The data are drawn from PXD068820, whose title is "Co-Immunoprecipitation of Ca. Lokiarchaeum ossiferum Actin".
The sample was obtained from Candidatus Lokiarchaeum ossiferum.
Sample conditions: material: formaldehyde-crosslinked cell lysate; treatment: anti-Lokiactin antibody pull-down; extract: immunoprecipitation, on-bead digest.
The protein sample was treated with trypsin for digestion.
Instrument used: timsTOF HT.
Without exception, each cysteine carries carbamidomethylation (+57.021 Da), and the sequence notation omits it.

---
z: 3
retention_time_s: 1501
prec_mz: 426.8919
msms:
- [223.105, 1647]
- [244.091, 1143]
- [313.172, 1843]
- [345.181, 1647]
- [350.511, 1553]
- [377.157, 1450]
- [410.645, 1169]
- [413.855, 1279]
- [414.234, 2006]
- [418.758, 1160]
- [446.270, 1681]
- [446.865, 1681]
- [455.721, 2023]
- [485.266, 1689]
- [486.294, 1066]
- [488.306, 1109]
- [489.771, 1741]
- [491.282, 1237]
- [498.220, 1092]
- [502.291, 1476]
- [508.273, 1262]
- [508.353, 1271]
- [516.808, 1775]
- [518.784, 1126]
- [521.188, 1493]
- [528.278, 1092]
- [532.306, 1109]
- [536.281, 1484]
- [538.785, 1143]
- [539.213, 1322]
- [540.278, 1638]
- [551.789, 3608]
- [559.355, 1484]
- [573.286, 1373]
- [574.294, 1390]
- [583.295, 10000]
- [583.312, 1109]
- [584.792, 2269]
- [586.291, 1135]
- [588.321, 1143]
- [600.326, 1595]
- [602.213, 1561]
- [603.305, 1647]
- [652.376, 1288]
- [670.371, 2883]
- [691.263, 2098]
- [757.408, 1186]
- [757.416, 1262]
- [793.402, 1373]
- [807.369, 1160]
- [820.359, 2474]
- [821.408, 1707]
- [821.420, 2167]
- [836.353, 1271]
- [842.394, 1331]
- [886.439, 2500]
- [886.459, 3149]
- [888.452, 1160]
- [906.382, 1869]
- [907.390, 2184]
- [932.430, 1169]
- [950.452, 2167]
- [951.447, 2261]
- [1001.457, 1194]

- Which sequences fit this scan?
  ISKEDM[Oxidation]DLAIK 0.98

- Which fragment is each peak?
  [(559.355, "y5"), (821.408, "y7"), (950.452, "y8"), (583.295, "y10++"), (573.286, "b5"), (345.181, "y6-NH3++"), (757.408, "y7-CH4SO"), (886.459, "y8-CH4SO"), (932.430, "y8-H2O"), (574.294, "y10-H2O++"), (1001.457, "b9-H2O"), (951.447, "y8 isotope")]

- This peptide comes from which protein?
  Archaeal histone A (NEF87_000915, A0ABY6HML1), residues 60 to 70.

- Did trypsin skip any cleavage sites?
  1, on the C-terminal side of K3.

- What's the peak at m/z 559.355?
  m/z 559.355: y5, the last 5 residues (DLAIK), charge 1+.

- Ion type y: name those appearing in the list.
  y5, y7, y8 and y10.